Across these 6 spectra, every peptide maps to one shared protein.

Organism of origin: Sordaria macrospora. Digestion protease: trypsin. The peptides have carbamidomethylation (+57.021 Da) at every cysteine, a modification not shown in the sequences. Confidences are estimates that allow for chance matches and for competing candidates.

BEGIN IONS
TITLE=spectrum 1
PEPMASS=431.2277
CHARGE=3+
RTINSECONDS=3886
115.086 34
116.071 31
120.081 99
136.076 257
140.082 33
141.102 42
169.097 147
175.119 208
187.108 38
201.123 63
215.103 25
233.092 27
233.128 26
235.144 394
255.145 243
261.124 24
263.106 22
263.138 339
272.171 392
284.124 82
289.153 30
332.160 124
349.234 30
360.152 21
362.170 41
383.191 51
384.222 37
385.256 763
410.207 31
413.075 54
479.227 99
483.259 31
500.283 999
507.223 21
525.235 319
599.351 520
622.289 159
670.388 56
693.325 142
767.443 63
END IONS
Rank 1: YVFDPAVDIPR - secure, 99%
Peak labels:
175.119  y(1)
272.171  y(2)
385.256  y(3)
500.283  y(4)
599.351  y(5)
670.388  y(6)
767.443  y(7)
384.222  y(7) 2+
263.138  b(2)
410.207  b(3)
525.235  b(4)
622.289  b(5)
693.325  b(6)
255.145  y(2)-NH3
483.259  y(4)-NH3
507.223  b(4)-H2O
235.144  a(2)
141.102  internal PA-CO
169.097  internal PA
187.108  internal VD-CO
215.103  internal VD
284.124  internal DPA
362.170  internal VFD
383.191  internal DPAV
120.081  imm(F)
136.076  imm(Y)

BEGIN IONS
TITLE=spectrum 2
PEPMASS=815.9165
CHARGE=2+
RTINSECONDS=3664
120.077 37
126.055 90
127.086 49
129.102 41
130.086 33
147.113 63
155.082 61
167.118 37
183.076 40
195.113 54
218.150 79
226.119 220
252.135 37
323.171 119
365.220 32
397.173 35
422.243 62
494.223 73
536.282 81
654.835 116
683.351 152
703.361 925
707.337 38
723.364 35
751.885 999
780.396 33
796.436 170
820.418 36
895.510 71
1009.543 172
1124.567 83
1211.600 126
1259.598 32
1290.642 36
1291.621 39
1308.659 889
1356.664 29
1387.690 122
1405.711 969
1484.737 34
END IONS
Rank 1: AGPPPSDNVLFNGFAK - secure, 99%
Peak labels:
147.113  y(1)
218.150  y(2)
365.220  y(3)
422.243  y(4)
536.282  y(5)
683.351  y(6)
796.436  y(7)
895.510  y(8)
1009.543  y(9)
1124.567  y(10)
1211.600  y(11)
1308.659  y(12)
654.835  y(12) 2+
1405.711  y(13)
703.361  y(13) 2+
751.885  y(14) 2+
780.396  y(15) 2+
226.119  b(3)
323.171  b(4)
129.102  y(1)-H2O
130.086  y(1)-NH3
1290.642  y(12)-H2O
1291.621  y(12)-NH3
1387.690  y(13)-H2O
127.086  internal GP-CO
155.082  internal GP
167.118  internal PP-CO
195.113  internal PP
252.135  internal GPP
397.173  internal PPSD
494.223  internal PPPSD

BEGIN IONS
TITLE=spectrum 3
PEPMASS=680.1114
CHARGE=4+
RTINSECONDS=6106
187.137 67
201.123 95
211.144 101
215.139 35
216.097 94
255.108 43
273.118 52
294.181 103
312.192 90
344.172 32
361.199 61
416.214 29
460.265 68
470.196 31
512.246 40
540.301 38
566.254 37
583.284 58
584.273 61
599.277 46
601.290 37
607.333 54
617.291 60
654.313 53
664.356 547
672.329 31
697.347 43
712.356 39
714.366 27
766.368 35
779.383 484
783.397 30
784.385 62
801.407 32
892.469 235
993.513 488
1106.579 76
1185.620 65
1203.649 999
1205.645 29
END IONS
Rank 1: SLNTNSIALNTGNTIPITLDGFVWR - secure, 99%
Peak labels:
361.199  y(2)
460.265  y(3)
607.333  y(4)
664.356  y(5)
779.383  y(6)
892.469  y(7)
993.513  y(8)
1203.649  y(10)
201.123  b(2)
416.214  b(4)
617.291  b(6)
801.407  b(8)
344.172  y(2)-NH3
512.246  b(5)-H2O
599.277  b(6)-H2O
712.356  b(7)-H2O
783.397  b(8)-H2O
784.385  b(8)-NH3
211.144  internal IP
215.139  internal TI
216.097  internal NT
255.108  internal NTG-H2O
273.118  internal NTG
294.181  internal TIP-H2O
312.192  internal TIP
540.301  internal PITLD

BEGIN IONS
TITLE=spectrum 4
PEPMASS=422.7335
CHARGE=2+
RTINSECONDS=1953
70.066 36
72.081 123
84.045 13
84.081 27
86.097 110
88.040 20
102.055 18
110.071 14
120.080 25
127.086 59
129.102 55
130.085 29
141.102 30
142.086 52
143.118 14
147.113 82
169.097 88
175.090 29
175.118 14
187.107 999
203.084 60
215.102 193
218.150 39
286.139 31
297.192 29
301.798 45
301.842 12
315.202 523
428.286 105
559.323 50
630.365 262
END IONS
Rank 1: DVAMLPAK - secure, 99%
Peak labels:
147.113  y(1)
218.150  y(2)
315.202  y(3)
428.286  y(4)
559.323  y(5)
630.365  y(6)
215.102  b(2)
286.139  b(3)
129.102  y(1)-H2O
130.085  y(1)-NH3
297.192  y(3)-H2O
88.040  a(1)
187.107  a(2)
141.102  internal PA-CO
169.097  internal PA
175.090  internal AM-CO
203.084  internal AM
70.066  imm(P)
72.081  imm(V)
84.081  imm(K-NH3)
86.097  imm(L/I)

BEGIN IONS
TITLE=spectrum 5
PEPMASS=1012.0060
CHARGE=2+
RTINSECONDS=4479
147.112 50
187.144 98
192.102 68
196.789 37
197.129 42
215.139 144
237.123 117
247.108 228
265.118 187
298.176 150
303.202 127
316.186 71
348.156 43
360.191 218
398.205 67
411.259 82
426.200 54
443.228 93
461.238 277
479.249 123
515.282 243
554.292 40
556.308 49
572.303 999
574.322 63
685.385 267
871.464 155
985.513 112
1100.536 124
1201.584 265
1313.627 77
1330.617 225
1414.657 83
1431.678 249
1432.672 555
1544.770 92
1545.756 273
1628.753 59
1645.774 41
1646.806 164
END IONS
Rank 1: YTLTLTETDNWIGPDGVK - secure, 99%
Peak labels:
147.112  y(1)
303.202  y(3)
515.282  y(5)
572.303  y(6)
685.385  y(7)
871.464  y(8)
985.513  y(9)
1100.536  y(10)
1201.584  y(11)
1330.617  y(12)
1431.678  y(13)
1544.770  y(14)
265.118  b(2)
479.249  b(4)
554.292  y(6)-H2O
1414.657  y(13)-NH3
1628.753  y(15)-NH3
247.108  b(2)-H2O
360.191  b(3)-H2O
461.238  b(4)-H2O
574.322  b(5)-H2O
237.123  a(2)
187.144  internal TL-CO
197.129  internal TL-H2O
215.139  internal TL
298.176  internal TLT-H2O
316.186  internal TLT

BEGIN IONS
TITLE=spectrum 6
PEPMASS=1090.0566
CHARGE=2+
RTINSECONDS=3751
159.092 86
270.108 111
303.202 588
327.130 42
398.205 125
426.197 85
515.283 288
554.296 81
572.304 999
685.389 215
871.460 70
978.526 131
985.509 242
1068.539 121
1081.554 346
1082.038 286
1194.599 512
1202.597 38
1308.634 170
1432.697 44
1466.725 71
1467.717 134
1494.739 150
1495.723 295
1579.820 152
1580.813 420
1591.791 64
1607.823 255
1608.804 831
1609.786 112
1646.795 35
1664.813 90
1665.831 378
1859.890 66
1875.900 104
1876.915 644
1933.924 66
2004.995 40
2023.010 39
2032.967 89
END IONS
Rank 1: RYTLTLTETDNWIGPDGVK - secure, 99%
Peak labels:
303.202  y(3)
515.283  y(5)
572.304  y(6)
685.389  y(7)
871.460  y(8)
985.509  y(9)
2023.010  y(18)
978.526  b(8)
1194.599  b(10)
1308.634  b(11)
1494.739  b(12)
1607.823  b(13)
1664.813  b(14)
1876.915  b(16)
1933.924  b(17)
2032.967  b(18)
554.296  y(6)-H2O
2004.995  y(18)-H2O
1646.795  b(14)-H2O
1859.890  b(16)-NH3
1466.725  a(12)
1579.820  a(13)
1081.554  precursor-NH3 2+
270.108  internal GPD
327.130  internal GPDG
159.092  imm(W)

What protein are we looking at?
laccase (SMACR_06098, A0A8S8ZT16).

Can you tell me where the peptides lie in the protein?
RYTLTLTETDNWIGPDGVK (85-103), YTLTLTETDNWIGPDGVK (86-103), AGPPPSDNVLFNGFAK (240-255), SLNTNSIALNTGNTIPITLDGFVWR (395-419), YVFDPAVDIPR (502-512), DVAMLPAK (522-529).

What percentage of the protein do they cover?
Residues covered: 79; residues in the protein: 618; coverage: 13%.